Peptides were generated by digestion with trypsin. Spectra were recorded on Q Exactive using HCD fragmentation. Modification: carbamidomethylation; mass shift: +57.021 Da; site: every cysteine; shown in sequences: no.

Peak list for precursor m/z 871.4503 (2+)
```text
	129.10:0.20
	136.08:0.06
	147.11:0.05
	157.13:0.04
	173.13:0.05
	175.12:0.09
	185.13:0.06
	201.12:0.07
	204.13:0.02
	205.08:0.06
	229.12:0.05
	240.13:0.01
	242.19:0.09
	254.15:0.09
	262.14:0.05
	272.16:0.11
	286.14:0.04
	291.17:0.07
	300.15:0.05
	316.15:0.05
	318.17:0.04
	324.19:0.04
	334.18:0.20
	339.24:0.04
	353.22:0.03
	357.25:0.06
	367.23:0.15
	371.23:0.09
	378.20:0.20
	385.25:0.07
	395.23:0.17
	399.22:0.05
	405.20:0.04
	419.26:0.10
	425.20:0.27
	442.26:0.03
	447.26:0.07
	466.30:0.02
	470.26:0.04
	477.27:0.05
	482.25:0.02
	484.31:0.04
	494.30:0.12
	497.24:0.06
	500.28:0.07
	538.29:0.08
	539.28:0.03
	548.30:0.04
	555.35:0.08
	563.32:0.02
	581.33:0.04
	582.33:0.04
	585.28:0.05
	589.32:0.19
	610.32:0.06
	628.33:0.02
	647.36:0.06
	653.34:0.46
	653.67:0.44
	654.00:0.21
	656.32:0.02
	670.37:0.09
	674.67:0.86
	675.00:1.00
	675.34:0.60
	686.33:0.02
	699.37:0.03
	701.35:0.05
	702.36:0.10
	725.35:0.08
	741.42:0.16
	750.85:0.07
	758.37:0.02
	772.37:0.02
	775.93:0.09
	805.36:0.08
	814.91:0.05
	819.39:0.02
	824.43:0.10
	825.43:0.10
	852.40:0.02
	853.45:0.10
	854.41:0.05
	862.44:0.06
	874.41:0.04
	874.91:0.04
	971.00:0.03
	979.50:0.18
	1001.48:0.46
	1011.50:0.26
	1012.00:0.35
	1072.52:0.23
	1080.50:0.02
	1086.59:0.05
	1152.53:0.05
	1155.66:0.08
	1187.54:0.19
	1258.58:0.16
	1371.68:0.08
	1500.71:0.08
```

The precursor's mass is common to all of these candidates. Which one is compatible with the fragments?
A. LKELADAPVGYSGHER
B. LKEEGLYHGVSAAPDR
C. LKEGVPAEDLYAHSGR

A, which is LKELADAPVGYSGHER. The number of matched b and y ions is 18 for A, 11 for B and 8 for C.

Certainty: high, 99%
Peak annotations: Imm-Y = 136.08, y(1) = 175.12, b(2) = 242.19, int(PVG) = 254.15, int(LAD) = 300.15, b(3)-18 = 353.22, b(3) = 371.23, int(KELA) = 442.26, b(4)-18 = 466.30, b(4) = 484.31, b(5) = 555.35, y(5) = 585.28, b(6) = 670.37, y(13)^2 = 686.33, b(7) = 741.42, y(14)^2 = 750.85, y(7) = 805.36, y(15)^2 = 814.91, parent-18^2 = 862.44, y(9) = 1001.48, y(10) = 1072.52, y(11) = 1187.54, y(12) = 1258.58, y(13) = 1371.68, y(14) = 1500.71